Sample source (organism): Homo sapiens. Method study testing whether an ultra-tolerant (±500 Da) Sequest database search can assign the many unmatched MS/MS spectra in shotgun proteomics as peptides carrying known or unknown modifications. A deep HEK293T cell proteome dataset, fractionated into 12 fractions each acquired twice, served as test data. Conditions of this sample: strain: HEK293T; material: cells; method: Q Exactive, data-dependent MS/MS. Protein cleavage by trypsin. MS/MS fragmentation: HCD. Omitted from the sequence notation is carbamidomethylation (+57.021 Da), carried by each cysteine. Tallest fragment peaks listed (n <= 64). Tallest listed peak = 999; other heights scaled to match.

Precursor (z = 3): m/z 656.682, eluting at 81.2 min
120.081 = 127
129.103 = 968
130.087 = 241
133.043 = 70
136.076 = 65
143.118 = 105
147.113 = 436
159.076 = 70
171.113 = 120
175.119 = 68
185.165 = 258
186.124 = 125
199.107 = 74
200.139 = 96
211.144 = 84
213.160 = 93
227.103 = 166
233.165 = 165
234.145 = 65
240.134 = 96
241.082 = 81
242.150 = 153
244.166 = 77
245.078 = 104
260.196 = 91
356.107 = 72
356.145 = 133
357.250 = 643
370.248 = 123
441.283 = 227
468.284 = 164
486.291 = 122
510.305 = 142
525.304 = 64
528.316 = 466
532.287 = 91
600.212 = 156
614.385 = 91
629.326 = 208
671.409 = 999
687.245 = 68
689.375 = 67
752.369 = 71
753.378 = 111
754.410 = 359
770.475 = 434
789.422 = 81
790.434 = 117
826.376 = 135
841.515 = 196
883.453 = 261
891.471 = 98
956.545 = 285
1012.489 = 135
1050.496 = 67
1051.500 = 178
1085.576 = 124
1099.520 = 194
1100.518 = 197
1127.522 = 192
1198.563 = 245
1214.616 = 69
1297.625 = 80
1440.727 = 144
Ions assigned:
mz,ion
147.11,y1
260.20,y2
357.25,y3
486.29,y4
614.39,y5
671.41,y6
770.48,y7
841.52,y8
956.55,y9
1085.58,y10
1214.62,y11
1440.73,y13
200.14,b2
370.25,b4
441.28,b5
528.32,b6
754.41,b8
883.45,b9
1012.49,b10
1127.52,b11
1198.56,b12
1297.63,b13
129.10,y1-H2O
130.09,y1-NH3
468.28,y4-H2O
240.13,b3-NH3
510.31,b6-H2O
1099.52,a11
143.12,internal GL-CO
159.08,internal AS
171.11,internal GL
186.12,internal GK
199.11,internal PE-CO
211.14,internal PL
227.10,internal PE
242.15,internal AGL
245.08,internal ED
356.15,internal PEE
600.21,internal PEEED
1100.52,a11 M+1
Putative peptide: KAGLASPEEEDAVGKEPLK
How sure: 0.99
Chemical formula: C85H142N22O31 | Monoisotopic mass: 1967.0211 Da | Explained intensity: 78% | Source protein: Protein timeless homolog (TIMELESS, Q9UNS1) | Organism: Homo sapiens | Observed mass: 1967.024 Da | Order not fixed by the main ion series: K1-A2, G3-L4, P7-E8